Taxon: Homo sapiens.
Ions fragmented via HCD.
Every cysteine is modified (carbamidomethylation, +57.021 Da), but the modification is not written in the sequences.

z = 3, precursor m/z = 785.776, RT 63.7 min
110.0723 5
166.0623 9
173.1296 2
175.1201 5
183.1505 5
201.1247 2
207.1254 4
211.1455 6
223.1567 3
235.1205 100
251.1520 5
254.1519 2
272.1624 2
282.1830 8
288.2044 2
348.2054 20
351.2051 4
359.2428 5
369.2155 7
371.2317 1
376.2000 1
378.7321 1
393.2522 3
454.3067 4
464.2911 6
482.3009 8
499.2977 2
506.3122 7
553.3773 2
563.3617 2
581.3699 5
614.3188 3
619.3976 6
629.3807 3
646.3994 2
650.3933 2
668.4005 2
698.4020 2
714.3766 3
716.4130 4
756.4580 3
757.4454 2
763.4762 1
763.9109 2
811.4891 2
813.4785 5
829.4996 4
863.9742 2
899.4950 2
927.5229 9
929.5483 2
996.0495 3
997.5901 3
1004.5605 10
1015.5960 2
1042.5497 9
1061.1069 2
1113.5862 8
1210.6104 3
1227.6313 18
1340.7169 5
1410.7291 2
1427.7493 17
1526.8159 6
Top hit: PHLPLASLVSINADNGHLFALR, 0.99
Chemical formula: C107H171N31O29
Calculated mass: 2354.2859 Da
Matched intensity: 89%
Residues whose order the peaks leave open: P1-H2, P4-L5
Assignments:
mz,ion
110.0723,imm. H
173.1296,int SL-CO
175.1201,y1
183.1505,int LP-CO
201.1247,int SL
207.1254,a2
211.1455,int LP
223.1567,int HL-CO
235.1205,b2
251.1520,int HL
254.1519,int LAS-H2O
272.1624,int LAS
282.1830,int PLA
288.2044,y2
348.2054,b3
359.2428,y3
369.2155,int PLAS
371.2317,int ASLV
378.7321,y6++
482.3009,int PLASL
499.2977,b10-H2O++
506.3122,y4
581.3699,int PLASLV
614.3188,y11++
619.3976,y5
629.3807,b6
698.4020,b7-H2O
714.3766,y13++
716.4130,b7
756.4580,y6
763.9109,y14++
811.4891,b8-H2O
813.4785,y7
829.4996,b8
863.9742,y16++
899.4950,y17++
927.5229,y8
996.0495,y19-NH3++
997.5901,b10-H2O
1004.5605,y19++
1015.5960,b10
1042.5497,y9
1061.1069,y20++
1113.5862,y10
1210.6104,y11-NH3
1227.6313,y11
1340.7169,y12
1410.7291,y13-NH3
1427.7493,y13
1526.8159,y14